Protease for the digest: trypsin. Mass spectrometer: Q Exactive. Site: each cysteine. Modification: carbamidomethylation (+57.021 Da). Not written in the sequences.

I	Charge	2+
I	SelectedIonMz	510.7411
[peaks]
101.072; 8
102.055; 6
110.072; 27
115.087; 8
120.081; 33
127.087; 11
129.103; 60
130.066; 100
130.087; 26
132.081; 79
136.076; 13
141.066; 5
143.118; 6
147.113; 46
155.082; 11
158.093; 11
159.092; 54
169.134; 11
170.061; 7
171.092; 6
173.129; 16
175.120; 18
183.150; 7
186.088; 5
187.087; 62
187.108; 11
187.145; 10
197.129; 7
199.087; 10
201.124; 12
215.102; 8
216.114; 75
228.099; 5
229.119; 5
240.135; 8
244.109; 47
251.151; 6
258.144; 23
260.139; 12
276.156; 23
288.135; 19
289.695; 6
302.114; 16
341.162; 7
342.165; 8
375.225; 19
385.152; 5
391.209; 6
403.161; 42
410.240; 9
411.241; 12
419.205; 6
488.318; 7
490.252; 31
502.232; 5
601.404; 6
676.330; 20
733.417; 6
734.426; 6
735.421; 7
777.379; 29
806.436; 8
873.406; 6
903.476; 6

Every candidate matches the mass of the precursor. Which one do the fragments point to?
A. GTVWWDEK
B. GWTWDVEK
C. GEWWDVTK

GWTWDVEK, candidate B.

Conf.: confident, 99%
Annotated peaks:
102.055 E immonium
129.103 y1-H2O+
130.087 y1-NH3+
147.113 y1+
159.092 W immonium
216.114 a2+
244.109 b2+
258.144 y2-H2O+
276.156 y2+
375.225 y3+
385.152 internal TWD-H2O
403.161 internal TWD
490.252 y4+
502.232 precursor-NH3++
676.330 y5+
777.379 y6+